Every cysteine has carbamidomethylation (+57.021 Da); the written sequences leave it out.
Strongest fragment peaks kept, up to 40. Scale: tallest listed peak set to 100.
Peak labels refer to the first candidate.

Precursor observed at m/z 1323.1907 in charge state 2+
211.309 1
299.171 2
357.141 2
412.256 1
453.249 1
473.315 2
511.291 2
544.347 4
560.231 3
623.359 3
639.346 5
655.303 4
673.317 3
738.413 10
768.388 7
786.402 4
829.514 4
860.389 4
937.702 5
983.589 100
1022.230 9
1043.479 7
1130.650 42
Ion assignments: 544.347: y5; 829.514: y8 +ATL; 983.589: y10 +PG; 1130.650: y11 +F; 560.231: b6; 673.317: b7 +L; 786.402: b8 +L; 357.141: b4-H2O; 655.303: b7-H2O; 768.388: b8-H2O; 299.171: internal-QGL; 412.256: internal-QGLL; 511.291: internal-PGATLA
Candidates, best first:
1. DSTAQGLLTGEEAELFPGATLAQVVK: very likely, 90%
Modified residues: none
Share of listed intensity explained: 79%
Backbone bonds with an ion: 7 of 25
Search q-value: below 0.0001
Observed mass: 2644.367 Da

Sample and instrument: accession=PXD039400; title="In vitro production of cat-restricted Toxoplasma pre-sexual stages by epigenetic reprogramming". Species in the dataset: Homo sapiens and Toxoplasma gondii RH. Proteolysis: trypsin. Tandem mass spectra were obtained on Q Exactive HF.